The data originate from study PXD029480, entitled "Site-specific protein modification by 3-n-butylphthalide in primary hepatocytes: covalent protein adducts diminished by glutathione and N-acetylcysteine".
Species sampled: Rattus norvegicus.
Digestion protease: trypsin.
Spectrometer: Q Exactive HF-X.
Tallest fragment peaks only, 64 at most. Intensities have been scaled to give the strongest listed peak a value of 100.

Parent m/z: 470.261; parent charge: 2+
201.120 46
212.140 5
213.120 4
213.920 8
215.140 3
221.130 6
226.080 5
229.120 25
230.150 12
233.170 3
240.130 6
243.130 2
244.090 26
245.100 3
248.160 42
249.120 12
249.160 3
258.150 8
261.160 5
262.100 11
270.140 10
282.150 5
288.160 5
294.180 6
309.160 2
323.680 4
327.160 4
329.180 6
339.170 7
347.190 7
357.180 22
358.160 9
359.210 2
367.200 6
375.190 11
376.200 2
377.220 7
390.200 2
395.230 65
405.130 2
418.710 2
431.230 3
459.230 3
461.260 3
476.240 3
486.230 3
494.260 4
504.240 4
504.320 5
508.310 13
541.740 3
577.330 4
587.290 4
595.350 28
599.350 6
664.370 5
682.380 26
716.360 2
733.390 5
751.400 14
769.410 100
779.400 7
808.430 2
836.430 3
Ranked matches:
#1 GLSSSIFTK [99%]
Chemical formula: C42H70N10O14
Monoisotopic mass: 938.5073 Da
From protein: Alpha-aminoadipic semialdehyde dehydrogenase (Aldh7a1, Q64057)
Species: Rattus norvegicus
Observed mass: 938.507 Da
Order taken from the database: G1-L2, T8-K9
Interpreted peaks: y2 = 248.160, y3 = 395.230, y4 = 508.310, y5 = 595.350, y6 = 682.380, y7 = 769.410, b3 = 258.150, y3-18 = 377.220, y5-18 = 577.330, y6-18 = 664.370, y7-18 = 751.400, y7-18^2 = 376.200, b3-18 = 240.130, b4-18 = 327.160, a3 = 230.150, p-18^2 = 461.260, IF internal = 261.160, LSSS internal = 375.190